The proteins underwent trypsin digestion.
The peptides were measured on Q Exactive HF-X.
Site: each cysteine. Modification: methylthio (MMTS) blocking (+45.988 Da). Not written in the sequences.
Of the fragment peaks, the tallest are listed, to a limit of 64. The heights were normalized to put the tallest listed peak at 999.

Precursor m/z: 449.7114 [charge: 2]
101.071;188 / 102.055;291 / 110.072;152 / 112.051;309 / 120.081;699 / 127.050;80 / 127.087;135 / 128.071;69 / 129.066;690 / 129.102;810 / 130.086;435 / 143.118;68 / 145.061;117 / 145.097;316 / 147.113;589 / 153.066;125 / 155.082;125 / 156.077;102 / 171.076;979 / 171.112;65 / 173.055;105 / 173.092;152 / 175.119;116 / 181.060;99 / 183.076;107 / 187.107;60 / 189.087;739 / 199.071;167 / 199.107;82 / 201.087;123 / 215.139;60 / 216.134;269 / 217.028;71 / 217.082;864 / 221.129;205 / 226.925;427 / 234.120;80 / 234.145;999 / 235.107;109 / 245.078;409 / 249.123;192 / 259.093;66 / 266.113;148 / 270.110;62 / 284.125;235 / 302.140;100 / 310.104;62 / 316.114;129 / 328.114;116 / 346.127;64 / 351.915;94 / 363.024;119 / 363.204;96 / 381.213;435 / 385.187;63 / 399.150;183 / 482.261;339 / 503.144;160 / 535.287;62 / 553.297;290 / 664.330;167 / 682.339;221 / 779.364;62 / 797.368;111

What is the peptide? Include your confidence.
#1 TDEATFSK (prob. 0.99)

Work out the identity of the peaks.
| m/z | ion |
|---|---|
| 102.055 | immonium E |
| 120.081 | immonium F |
| 129.102 | y1-H2O |
| 130.086 | y1-NH3 |
| 145.097 | int AT-CO |
| 147.113 | y1 |
| 155.082 | int AT-H2O |
| 173.092 | int AT |
| 183.076 | int EA-H2O |
| 189.087 | a2 |
| 199.071 | b2-H2O |
| 201.087 | int EA |
| 216.134 | y2-H2O |
| 217.082 | b2 |
| 221.129 | int TF-CO |
| 234.145 | y2 |
| 235.107 | int FS |
| 245.078 | int DE |
| 249.123 | int TF |
| 316.114 | int DEA |
| 328.114 | b3-H2O |
| 346.127 | b3 |
| 363.204 | y3-H2O |
| 381.213 | y3 |
| 399.150 | b4-H2O |
| 482.261 | y4 |
| 535.287 | y5-H2O |
| 553.297 | y5 |
| 664.330 | y6-H2O |
| 682.339 | y6 |
| 779.364 | y7-H2O |
| 797.368 | y7 |

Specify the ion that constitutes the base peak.
You are looking at y2 at m/z 234.145, which corresponds to the last 2 residues (SK), charge 1+.

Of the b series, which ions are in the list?
b2 and b3.

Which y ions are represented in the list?
y1, y2, y3, y4, y5, y6 and y7.

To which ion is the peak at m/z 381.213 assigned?
The peak at m/z 381.213 is the ion y3, which here means the last 3 residues (FSK), charge 1+.